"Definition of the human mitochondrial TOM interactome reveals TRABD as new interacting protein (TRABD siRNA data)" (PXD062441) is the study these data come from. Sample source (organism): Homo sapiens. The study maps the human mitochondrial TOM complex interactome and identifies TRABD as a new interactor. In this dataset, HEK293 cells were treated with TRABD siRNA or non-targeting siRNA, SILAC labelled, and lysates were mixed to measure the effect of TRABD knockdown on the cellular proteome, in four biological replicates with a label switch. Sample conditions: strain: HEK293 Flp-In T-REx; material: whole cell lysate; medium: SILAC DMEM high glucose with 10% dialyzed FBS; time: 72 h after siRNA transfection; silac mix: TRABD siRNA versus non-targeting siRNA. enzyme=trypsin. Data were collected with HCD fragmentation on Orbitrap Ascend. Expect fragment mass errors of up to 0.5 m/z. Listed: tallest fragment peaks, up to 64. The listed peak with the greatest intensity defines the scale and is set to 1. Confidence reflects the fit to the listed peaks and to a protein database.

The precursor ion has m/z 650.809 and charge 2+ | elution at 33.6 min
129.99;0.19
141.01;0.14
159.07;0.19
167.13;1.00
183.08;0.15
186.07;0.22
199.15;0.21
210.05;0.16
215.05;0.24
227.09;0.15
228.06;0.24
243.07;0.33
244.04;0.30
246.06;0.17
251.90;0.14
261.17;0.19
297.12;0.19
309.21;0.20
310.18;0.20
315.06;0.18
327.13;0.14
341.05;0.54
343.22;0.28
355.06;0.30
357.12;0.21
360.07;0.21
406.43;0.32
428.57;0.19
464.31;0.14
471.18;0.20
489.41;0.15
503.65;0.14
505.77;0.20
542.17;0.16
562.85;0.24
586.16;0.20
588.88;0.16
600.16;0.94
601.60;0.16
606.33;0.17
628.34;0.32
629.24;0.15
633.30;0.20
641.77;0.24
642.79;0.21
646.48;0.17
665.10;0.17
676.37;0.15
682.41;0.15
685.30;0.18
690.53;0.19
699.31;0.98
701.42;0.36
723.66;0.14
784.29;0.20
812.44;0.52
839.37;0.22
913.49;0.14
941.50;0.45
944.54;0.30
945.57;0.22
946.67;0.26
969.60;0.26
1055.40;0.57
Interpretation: (cam)-HC(cam)NMVLENVK - likely; or H(cam)C(cam)NMVLENVK - unlikely
Protein: Small nuclear ribonucleoprotein Sm D2 (SNRPD2, P62316); Species: Homo sapiens; Observed mass: 1299.603 Da
Ion assignments, taking the likeliest candidate:
* 167.13 = a_1
* 246.06 = y_2
* 327.13 = a_2
* 343.22 = y_3-NH3
* 355.06 = b_2
* 360.07 = y_3
* 471.18 = y_4-H2O or b_7^2
* 489.41 = y_4
* 600.16 = b_4
* 641.77 = parent-H2O^2
* 699.31 = b_5
* 701.42 = y_6
* 812.44 = b_6
* 941.50 = b_7
* 946.67 = y_8
* 1055.40 = b_8